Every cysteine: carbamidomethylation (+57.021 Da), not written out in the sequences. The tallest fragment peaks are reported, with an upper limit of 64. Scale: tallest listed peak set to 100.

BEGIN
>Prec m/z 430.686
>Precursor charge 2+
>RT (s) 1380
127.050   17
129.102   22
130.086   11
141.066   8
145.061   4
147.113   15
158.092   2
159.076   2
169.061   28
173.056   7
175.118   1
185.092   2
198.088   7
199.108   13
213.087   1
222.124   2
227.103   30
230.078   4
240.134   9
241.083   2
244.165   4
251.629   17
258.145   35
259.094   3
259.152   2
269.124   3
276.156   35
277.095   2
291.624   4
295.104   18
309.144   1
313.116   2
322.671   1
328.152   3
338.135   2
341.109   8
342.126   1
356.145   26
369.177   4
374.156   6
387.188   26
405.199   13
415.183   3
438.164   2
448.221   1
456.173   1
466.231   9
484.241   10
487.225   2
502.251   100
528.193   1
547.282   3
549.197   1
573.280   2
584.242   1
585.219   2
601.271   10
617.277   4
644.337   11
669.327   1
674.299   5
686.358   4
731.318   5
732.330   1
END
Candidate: EGGDPEEK (near certain, 99%)
PTMs: none | Calculated mass: 859.3559 Da | Share of listed intensity explained: 75% | Cleavages seen: 7 of 7 | From protein: Multiple myeloma tumor-associated protein 2 (MMTAG2, Q9BU76) | Protein positions: 106-113 | Species: Homo sapiens | Neutral mass: 859.357 Da
Peak identities: 147.113 -> y1, 276.156 -> y2, 405.199 -> y3, 502.251 -> y4, 251.629 -> y4++, 617.277 -> y5, 309.144 -> y5++, 674.299 -> y6, 731.318 -> y7, 456.173 -> b5, 585.219 -> b6, 129.102 -> y1-H2O, 130.086 -> y1-NH3, 258.145 -> y2-H2O, 387.188 -> y3-H2O, 484.241 -> y4-H2O, 169.061 -> b2-H2O, 341.109 -> b4-H2O, 438.164 -> b5-H2O, 159.076 -> a2, 145.061 -> int. GD-CO, 173.056 -> int. GD, 185.092 -> int. DP-CO, 199.108 -> int. PE-CO, 213.087 -> int. DP, 227.103 -> int. PE, 230.078 -> int. GGD, 241.083 -> int. EE-H2O, 259.094 -> int. EE, 338.135 -> int. PEE-H2O, 356.145 -> int. PEE

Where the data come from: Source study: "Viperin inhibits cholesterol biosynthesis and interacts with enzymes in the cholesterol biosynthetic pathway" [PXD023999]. organism=Homo sapiens. Experimental condition: strain: HEK293T; material: cells; genotype: 3x-FLAG-viperin overexpression; treatment: anti-FLAG pull-down; extract: anti-FLAG immunoprecipitation. Protein digestion was performed with trypsin. Instrument and fragmentation method: Orbitrap Fusion, HCD.